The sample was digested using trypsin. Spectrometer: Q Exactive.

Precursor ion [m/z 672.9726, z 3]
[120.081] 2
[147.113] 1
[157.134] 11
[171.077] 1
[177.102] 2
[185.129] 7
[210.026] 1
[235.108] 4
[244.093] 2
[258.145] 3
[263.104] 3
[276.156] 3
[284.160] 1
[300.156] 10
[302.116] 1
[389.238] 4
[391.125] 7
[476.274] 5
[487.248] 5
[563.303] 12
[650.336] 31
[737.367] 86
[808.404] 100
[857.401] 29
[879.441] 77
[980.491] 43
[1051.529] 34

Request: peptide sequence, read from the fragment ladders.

The precursor m/z of 672.9726 at charge 3+ translates to a neutral mass of 2015.896 Da.

The y ladder begins at 19.018 (water plus a proton) and is read from the C-terminus:
y1 147.113: +128.095 = K
y2 276.156: +129.043 = E
y3 389.238: +113.082 = L/I
y4 476.274: +87.036 = S
y5 563.303: +87.029 = S
y6 650.336: +87.033 = S
y7 737.367: +87.031 = S
y8 808.404: +71.037 = A
y9 879.441: +71.037 = A
y10 980.491: +101.050 = T
y11 1051.529: +71.038 = A
From the last y ion to the whole peptide (MH+): 965.37 = residues not identified by this step

Series: b; read from: N-terminus; start: a proton (1.007):
b2 185.129: +184.122 = a gap that may be A + L/I (this step gives no order)
b3 300.156: +115.027 = D

The complement of y 1051.529 lies 666.23 from b 300.156: residues not identified by this step

That gives [184.122]D[666.23]ATAASSSSLEK; these steps do not settle the rest. Each L may be isoleucine.

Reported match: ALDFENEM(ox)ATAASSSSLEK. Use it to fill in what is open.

AL accounts for the 184.122 gap (calc. 184.121).
FENEM(ox) accounts for the 666.23 gap (calc. 666.232).
Calculated mass 2015.899 Da; observed 2015.896 Da.

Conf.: confident, 99%
Explained peaks: 120.081 (imm(F)), 147.113 (y1), 157.134 (a2), 185.129 (b2), 235.108 (internal-DF-CO), 244.093 (internal-EN), 258.145 (y2-H2O), 263.104 (internal-DF), 276.156 (y2), 300.156 (b3), 389.238 (y3), 391.125 (internal-NEM(ox)), 476.274 (y4), 563.303 (y5), 650.336 (y6), 737.367 (y7), 808.404 (y8), 879.441 (y9), 980.491 (y10), 1051.529 (y11)